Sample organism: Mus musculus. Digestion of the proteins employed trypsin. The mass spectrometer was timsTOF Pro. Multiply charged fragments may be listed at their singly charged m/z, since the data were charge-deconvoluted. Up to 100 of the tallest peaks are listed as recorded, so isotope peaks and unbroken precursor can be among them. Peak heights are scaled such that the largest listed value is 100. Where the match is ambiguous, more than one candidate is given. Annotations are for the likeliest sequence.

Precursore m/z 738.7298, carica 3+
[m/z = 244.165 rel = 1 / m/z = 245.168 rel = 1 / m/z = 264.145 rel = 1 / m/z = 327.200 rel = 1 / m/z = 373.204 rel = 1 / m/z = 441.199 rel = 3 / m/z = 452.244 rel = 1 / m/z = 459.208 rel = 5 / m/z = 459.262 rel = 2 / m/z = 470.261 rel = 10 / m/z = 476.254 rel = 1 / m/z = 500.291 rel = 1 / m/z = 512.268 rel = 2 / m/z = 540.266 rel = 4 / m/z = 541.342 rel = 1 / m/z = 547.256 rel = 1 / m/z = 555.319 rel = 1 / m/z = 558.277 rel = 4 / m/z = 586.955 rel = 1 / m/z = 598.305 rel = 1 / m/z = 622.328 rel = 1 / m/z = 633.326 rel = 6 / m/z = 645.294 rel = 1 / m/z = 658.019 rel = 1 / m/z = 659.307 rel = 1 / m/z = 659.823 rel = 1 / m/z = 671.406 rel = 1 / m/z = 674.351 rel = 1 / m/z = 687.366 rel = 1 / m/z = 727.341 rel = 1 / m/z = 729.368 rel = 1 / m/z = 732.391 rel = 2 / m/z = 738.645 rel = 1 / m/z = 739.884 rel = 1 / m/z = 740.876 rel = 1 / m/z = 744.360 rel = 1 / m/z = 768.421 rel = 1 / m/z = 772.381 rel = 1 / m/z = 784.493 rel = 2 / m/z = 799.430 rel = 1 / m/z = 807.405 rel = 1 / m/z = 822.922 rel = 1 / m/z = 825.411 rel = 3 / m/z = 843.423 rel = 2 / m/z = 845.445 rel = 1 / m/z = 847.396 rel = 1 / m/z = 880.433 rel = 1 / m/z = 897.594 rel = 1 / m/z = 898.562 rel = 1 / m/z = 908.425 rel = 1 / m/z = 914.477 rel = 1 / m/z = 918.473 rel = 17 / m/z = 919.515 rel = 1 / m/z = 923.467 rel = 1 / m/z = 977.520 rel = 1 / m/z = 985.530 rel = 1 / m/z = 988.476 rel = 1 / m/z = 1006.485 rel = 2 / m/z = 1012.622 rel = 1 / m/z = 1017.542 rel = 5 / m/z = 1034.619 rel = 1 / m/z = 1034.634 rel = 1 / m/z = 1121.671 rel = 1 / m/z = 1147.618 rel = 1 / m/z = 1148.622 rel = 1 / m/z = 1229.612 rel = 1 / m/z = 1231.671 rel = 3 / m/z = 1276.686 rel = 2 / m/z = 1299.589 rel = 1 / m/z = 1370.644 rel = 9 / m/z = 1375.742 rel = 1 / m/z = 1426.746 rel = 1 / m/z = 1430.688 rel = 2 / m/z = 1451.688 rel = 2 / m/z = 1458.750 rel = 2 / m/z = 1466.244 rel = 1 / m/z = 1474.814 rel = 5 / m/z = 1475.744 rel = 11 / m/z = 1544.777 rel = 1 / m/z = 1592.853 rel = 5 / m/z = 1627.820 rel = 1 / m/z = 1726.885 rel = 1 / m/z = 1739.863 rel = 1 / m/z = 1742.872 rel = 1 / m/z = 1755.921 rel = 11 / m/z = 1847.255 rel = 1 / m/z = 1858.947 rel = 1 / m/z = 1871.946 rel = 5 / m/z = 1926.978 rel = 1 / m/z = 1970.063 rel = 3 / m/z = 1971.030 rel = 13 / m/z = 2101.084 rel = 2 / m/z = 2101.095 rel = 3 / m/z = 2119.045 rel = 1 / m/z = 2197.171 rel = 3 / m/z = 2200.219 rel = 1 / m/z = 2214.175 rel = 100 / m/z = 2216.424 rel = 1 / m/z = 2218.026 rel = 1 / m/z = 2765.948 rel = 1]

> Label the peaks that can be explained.
- y2, 244.165
- y6-H2O^2, 327.200
- b3, 459.262
- b9^2, 547.256
- b4, 622.328
- b11^2, 659.307
- y6, 671.406
- y14^2, 768.421
- y7, 784.493
- b14^2, 822.922
- y17^2, 985.530
- y9, 1034.634
- y10, 1121.671
- b11-H2O, 1299.589
- b12, 1430.688
- y15, 1592.853
- y16, 1755.921
- b16, 1871.946
- y17, 1970.063
- b17, 1971.030
- y18, 2101.095
- prec, 2214.175

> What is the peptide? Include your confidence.
* LMK[+86.0368]YGGHGYSHILTNIVPK 90%

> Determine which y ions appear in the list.
y2, y6, y7, y9, y10, y14, y15, y16, y17 and y18.

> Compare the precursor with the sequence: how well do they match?
m/z calculated: 738.7295. Resulting error: +0.4 ppm.

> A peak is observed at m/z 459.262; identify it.
At m/z 459.262: b3, corresponding to the first 3 residues (LMK), charge 1+.

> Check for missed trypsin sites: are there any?
No.